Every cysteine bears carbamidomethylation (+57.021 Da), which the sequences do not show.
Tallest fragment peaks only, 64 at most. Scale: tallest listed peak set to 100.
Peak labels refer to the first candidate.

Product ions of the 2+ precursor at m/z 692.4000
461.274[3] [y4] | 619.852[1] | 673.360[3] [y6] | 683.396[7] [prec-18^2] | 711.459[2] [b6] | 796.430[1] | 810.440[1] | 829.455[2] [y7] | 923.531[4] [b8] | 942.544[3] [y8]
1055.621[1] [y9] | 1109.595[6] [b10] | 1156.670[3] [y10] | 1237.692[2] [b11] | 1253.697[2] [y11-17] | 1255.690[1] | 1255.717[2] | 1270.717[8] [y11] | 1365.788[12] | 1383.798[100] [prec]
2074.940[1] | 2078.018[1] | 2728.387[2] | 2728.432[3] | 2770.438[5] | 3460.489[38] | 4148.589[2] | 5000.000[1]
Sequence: INTLIRPDGEKK
Confidence: secure
Modified residues: none | Calculated monoisotopic mass: 1382.7882 Da | Intensity explained: 67% | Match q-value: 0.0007

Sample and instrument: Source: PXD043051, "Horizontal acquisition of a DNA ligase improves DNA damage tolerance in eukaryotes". Origin (species): Adineta vaga. Sample conditions: material: whole animal soluble protein extract. enzyme=trypsin. Acquisition instrument: timsTOF Pro.